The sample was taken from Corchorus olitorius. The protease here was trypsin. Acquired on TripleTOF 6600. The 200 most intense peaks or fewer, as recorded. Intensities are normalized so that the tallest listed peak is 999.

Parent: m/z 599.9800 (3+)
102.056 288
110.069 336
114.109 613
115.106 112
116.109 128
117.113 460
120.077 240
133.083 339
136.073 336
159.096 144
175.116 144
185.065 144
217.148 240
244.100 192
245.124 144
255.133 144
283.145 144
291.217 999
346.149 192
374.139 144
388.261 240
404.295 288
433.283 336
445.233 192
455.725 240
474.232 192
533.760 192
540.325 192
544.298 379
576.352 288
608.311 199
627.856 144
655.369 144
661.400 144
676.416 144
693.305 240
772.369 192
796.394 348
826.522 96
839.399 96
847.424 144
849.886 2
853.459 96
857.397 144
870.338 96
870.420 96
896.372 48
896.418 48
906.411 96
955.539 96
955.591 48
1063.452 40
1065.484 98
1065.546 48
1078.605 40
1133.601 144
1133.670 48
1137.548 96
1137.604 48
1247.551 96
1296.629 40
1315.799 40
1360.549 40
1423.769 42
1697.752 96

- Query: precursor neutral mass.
  Multiplying (m/z − 1.00728) by 3 gives a neutral mass of 1796.918 Da.

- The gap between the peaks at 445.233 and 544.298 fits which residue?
  The distance between the peaks is 99.065, which fits the residue mass of valine (V), 99.068.

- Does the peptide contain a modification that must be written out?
  Yes. The peptide carries the following: an iTRAQ 4-plex tag on the N-terminus and an iTRAQ 4-plex tag on K14.

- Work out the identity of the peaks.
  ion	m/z
y1	291.217
y3	433.283
y3^2	217.148
y5	661.400
b2	445.233
b3	544.298
b5	796.394
b6^2	455.725
b8^2	533.760
b9	1137.548
immonium E	102.056
immonium H	110.069
tag reporter	114.109
tag reporter	115.106
tag reporter	116.109
tag reporter	117.113

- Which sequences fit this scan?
  1. [iTRAQ4plex]-NWVHDNVGAEVAAK[iTRAQ4plex] | 90%

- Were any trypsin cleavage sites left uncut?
  No missed sites.

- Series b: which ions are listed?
  b2, b3, b5, b6, b8 and b9.

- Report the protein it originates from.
  Triosephosphate isomerase (COLO4_18514, A0A1R3J8Y9), residues 191 to 204.